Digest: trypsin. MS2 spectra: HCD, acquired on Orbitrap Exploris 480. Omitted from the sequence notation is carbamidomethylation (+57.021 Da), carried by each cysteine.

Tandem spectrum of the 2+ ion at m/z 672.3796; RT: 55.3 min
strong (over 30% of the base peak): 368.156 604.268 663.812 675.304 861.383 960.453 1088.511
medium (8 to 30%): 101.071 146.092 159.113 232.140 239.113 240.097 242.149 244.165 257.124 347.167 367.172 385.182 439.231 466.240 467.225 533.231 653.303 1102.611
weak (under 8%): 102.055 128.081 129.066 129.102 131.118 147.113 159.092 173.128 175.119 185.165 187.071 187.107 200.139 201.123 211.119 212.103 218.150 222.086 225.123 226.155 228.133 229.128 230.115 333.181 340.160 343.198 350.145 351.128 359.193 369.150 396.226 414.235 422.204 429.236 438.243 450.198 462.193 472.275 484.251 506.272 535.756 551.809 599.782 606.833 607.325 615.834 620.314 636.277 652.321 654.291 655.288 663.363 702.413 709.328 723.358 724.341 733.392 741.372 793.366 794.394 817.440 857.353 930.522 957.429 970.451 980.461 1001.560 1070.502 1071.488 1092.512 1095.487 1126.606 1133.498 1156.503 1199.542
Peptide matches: {"IQTAIDAGKLDAK": "90%"}
Chemical formula: C58H102N16O20 | Precursor mass error: -0.7 ppm | Intensity explained: 13% | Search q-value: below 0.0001 | Measured neutral mass: 1342.745 Da
Ions assigned: 1102.611 (y11), 101.071 (Q immonium), 242.149 (b2), 817.440 (y8), 129.102 (y1-H2O), 930.522 (y9), 218.150 (y2), 1001.560 (y10), 147.113 (y1), 200.139 (y2-H2O), 702.413 (y7), 225.123 (b2-NH3), 607.325 (y12-NH3^2+), 414.235 (b4), 201.123 (y2-NH3), 343.198 (b3), 396.226 (b4-H2O), 429.236 (y4-NH3), 1126.606 (b11), 615.834 (y12^2+), 551.809 (y11^2+), 606.833 (y12-H2O^2+)
Apparently also in the isolation window: QQQVWAAADDGR [z=2] - 175.119 (y1), 232.140 (y2), 257.124 (b2), 347.167 (y3), 385.182 (b3), 462.193 (y4), 484.251 (b4), 533.231 (y5), 604.268 (y6), 675.304 (y7), 741.372 (b6), 861.383 (y8), 960.453 (y9), 1088.511 (y10)